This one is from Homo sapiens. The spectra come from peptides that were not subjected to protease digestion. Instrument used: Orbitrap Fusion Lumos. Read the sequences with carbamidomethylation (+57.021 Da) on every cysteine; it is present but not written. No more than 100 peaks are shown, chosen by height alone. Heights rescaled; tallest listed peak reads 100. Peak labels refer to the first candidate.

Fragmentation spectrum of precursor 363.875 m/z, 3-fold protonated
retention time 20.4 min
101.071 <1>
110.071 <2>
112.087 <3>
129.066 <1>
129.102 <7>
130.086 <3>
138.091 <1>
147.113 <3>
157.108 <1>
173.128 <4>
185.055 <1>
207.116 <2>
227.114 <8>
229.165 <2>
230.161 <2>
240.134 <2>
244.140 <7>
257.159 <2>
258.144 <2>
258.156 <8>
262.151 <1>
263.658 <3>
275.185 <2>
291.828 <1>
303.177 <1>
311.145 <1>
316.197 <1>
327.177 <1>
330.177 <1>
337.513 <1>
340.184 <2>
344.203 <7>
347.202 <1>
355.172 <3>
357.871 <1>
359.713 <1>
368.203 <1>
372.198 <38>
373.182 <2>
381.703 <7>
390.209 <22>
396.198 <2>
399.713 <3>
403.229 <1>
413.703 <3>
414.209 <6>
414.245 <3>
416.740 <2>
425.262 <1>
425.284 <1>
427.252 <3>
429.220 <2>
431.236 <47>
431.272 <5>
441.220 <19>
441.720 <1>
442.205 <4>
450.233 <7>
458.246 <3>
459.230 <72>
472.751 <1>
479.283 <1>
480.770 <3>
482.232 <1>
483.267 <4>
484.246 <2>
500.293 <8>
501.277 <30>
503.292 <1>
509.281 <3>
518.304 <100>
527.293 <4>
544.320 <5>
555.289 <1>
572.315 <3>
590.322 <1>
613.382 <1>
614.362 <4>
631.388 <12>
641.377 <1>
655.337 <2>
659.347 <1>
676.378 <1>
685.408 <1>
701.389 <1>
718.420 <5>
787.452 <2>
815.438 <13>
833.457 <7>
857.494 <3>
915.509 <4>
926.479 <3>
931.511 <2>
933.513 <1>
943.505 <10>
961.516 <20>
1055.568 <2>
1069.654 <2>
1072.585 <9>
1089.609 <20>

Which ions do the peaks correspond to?
147.113 is y1, 138.091 is y2 2+, 431.272 is y3, 518.304 is y4, 631.388 is y5, 316.197 is y5 2+, 718.420 is y6, 359.713 is y6 2+, 933.513 is y8, 258.156 is b2, 372.198 is b3, 459.230 is b4, 572.315 is b5, 659.347 is b6, 330.177 is b6 2+, 943.505 is b8, 129.102 is y1-H2O, 130.086 is y1-NH3, 257.159 is y2-H2O, 258.144 is y2-NH3, 414.245 is y3-NH3, 500.293 is y4-H2O, 501.277 is y4-NH3, 613.382 is y5-H2O, 614.362 is y5-NH3, 701.389 is y6-NH3, 355.172 is b3-NH3, 441.220 is b4-H2O, 442.205 is b4-NH3, 555.289 is b5-NH3, 399.713 is b7-NH3 2+, 926.479 is b8-NH3, 230.161 is a2, 344.203 is a3, 431.236 is a4, 544.320 is a5, 915.509 is a8, 357.871 is parent-H2O 3+, 1089.609 is parent, 244.140 is int(SR), 101.071 is immonium Q, 112.087 is immonium R-NH3

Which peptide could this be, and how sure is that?
RTNSISRQK, near certain

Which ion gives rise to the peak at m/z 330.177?
That peak, m/z 330.177, is b6 2+: the first 6 residues (RTNSIS), charge 2+.

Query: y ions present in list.
y1, y2, y3, y4, y5, y6 and y8.

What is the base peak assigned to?
For m/z 518.304, the assignment is y4: the last 4 residues (SRQK), charge 1+.